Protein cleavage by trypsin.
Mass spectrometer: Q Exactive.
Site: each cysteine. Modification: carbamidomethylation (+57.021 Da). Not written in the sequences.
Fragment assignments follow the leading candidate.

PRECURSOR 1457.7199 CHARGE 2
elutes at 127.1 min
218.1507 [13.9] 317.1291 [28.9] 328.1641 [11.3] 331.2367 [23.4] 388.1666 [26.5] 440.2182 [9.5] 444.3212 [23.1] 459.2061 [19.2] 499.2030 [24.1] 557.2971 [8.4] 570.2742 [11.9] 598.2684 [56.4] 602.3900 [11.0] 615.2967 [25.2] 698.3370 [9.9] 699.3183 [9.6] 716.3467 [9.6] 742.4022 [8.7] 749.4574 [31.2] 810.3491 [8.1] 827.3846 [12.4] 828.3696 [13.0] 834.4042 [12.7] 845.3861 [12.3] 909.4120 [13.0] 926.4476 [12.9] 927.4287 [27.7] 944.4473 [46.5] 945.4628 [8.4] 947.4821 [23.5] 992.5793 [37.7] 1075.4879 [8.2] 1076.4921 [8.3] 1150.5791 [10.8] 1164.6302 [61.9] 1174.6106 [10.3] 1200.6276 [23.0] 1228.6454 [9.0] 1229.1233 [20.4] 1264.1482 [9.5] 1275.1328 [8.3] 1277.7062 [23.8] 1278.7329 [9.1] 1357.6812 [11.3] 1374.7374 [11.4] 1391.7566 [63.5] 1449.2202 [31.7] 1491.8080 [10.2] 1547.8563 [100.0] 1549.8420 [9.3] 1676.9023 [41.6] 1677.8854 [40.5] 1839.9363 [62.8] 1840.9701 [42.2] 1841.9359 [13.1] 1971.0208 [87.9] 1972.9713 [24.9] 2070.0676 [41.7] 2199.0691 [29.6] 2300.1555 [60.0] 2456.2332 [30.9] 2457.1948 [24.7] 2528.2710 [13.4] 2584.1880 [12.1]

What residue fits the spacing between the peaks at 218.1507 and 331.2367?
It works out to 113.0860, which fits leucine or isoleucine (L/I) (residue mass 113.0841).

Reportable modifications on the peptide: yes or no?
No.

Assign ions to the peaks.
1547.8563 = y15, 1971.0208 = y18, 1391.7566 = y13, 1839.9363 = y17, 1164.6302 = y11, 2300.1555 = y21, 598.2684 = b7-NH3, 944.4473 = b10, 2070.0676 = y19, 1676.9023 = y16, 992.5793 = y9, 1449.2202 = parent-NH3 2+, 749.4574 = y7, 2456.2332 = y23, 2199.0691 = y20, 317.1291 = b3, 927.4287 = b10-NH3, 388.1666 = b4, 615.2967 = b7, 499.2030 = b6-NH3, 1277.7062 = y12, 331.2367 = y3, 444.3212 = y4, 459.2061 = b5, 218.1507 = y2, 828.3696 = b9-NH3, 926.4476 = b10-H2O, 827.3846 = b9-H2O, 845.3861 = b9, 2584.1880 = b25, 1374.7374 = y13-NH3, 602.3900 = y6, 1150.5791 = y21 2+, 698.3370 = b8-H2O, 699.3183 = b8-NH3, 716.3467 = b8, 1264.1482 = y24 2+, 1228.6454 = y23 2+, 1076.4921 = b11 13C, 1075.4879 = b11

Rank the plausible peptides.
AMNAAGVTEVMYEGVNIGDKDFSALIAK 99%

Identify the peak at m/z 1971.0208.
The annotation at m/z 1971.0208 is y18, which stands for the last 18 residues (MYEGVNIGDKDFSALIAK), charge 1+.

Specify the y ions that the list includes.
y2, y3, y4, y6, y7, y9, y11, y12, y13, y15, y16, y17, y18, y19, y20, y21, y23 and y24.

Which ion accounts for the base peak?
m/z 1547.8563 represents y15, namely the last 15 residues (GVNIGDKDFSALIAK), charge 1+.